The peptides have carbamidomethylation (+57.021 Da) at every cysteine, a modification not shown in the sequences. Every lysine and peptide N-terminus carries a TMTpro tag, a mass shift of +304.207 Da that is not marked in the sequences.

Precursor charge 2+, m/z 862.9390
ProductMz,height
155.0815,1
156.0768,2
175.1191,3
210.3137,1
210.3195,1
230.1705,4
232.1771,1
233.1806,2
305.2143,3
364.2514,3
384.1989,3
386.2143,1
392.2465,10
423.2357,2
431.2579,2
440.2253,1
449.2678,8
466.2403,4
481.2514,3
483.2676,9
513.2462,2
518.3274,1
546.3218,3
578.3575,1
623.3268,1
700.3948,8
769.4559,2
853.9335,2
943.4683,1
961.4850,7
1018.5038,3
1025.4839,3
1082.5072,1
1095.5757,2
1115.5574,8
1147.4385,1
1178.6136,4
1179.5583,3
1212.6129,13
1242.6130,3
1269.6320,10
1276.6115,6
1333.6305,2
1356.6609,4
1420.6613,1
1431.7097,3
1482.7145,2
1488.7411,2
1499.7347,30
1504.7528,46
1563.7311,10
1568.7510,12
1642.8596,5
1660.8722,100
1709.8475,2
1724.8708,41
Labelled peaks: 175.1191 y1 | 386.2143 y4 | 483.2676 y5 | 1025.4839 y11 | 513.2462 y11++ | 1082.5072 y12 | 1179.5583 y13 | 1276.6115 y14 | 1333.6305 y15 | 392.2465 b1 | 449.2678 b2 | 546.3218 b3 | 700.3948 b5 | 1095.5757 b10 | 1242.6130 b11 | 466.2403 y5-NH3 | 623.3268 y7-CH4SO | 961.4850 y11-CH4SO | 1018.5038 y12-CH4SO | 1115.5574 y13-CH4SO | 1212.6129 y14-CH4SO | 1269.6320 y15-CH4SO | 431.2579 b2-H2O | 1178.6136 b11-CH4SO | 364.2514 a1 | 518.3274 a3 | 853.9335 prec-H2O++ | 1724.8708 prec | 305.2143 tag ion
Best candidate: SGPPGPPGSGM(+15.99)PPGGR
Reliability: very high
Molecular formula: C67[13C]7H118N20[15N]2O23S
Mass error: -0.1 ppm
Matched intensity: 40%
Precursor neutral mass: 1723.863 Da
Residues whose order the peaks leave open: P6-G10, P13-G15

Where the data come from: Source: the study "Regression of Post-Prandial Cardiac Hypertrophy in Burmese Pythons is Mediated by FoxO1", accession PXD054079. Organism of origin: Python bivittatus. Ventricle lysed in SDS buffer, reduced/alkylated, SP3 digestion with Lys-C/trypsin, TMTpro 16-plex labelling, high-pH reversed-phase fractionation into 12 fractions, nano C18 LC on Q Exactive HF-X, HCD MS2 data-dependent top-15. Protease for the digest: trypsin. The measurements were made on Q Exactive HF-X. Processing: isotope clusters collapsed and converted to charge 1; other peaks left as measured.